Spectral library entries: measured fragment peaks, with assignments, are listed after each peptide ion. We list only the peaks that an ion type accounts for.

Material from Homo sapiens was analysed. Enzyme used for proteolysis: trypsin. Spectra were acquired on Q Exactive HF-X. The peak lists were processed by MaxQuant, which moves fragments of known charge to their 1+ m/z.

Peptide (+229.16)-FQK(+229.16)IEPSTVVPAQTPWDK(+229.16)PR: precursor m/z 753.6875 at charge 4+
101.071 0.08 [imm(Q)]
169.097 0.06 [internal PA]
175.119 0.28 [y1]
230.170 0.79 [whole tag]
268.128 0.09 [internal PST-H2O]
272.172 0.14 [y2]
286.138 0.07 [internal PST]
297.156 0.17 [internal PAQ]
377.239 0.09 [b1]
385.208 0.09 [internal PSTV]
398.203 0.07 [internal PAQT]
455.318 0.07 [internal K(+229.16)P]
629.430 0.60 [y3]
862.555 0.22 [b3]
947.644 0.12 [a4]
975.639 0.23 [b4]
1027.590 0.62 [y6]
1076.687 0.23 [a5]
1104.682 0.98 [b5]
1128.636 0.14 [y7]
1288.770 0.24 [b7]
1361.819 0.14 [a8]
1371.805 0.34 [b8-H2O]
1389.816 0.58 [b8]
1424.785 1.00 [y10]
1460.890 0.16 [a9]
1470.871 0.20 [b9-H2O]
1488.883 0.63 [b9]
1523.854 0.12 [y11]
1587.952 0.53 [b10]
1908.056 0.09 [y15]
3011.723 0.76 [prec]
Match probability: 99%

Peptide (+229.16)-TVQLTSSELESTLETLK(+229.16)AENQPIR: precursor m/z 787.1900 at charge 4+
102.055 0.18 [imm(E)]
175.119 0.27 [y1]
199.071 0.16 [internal SE-H2O]
215.139 0.14 [internal LT]
217.082 0.12 [internal SE]
230.170 0.57 [whole tag]
243.134 0.16 [internal EL]
385.256 0.18 [y3]
430.286 0.27 [b2]
558.345 1.00 [b3]
627.357 0.17 [y5]
671.429 0.73 [b4]
754.467 0.21 [b5-H2O]
772.477 0.86 [b5]
827.436 0.22 [y7]
841.498 0.44 [b6-H2O]
859.509 0.19 [b6]
928.528 0.30 [b7-H2O]
946.540 0.15 [b7]
1057.573 0.24 [b8-H2O]
1075.583 0.52 [b8]
1184.695 0.34 [y8]
1188.661 0.11 [b9]
1297.781 0.19 [y9]
1398.825 0.53 [y10]
1527.869 0.69 [y11]
1640.953 0.66 [y12]
1742.001 0.46 [y13]
1829.032 0.94 [y14]
1958.075 0.89 [y15]
2071.159 0.45 [y16]
2287.232 0.11 [y18]
Match probability: 99%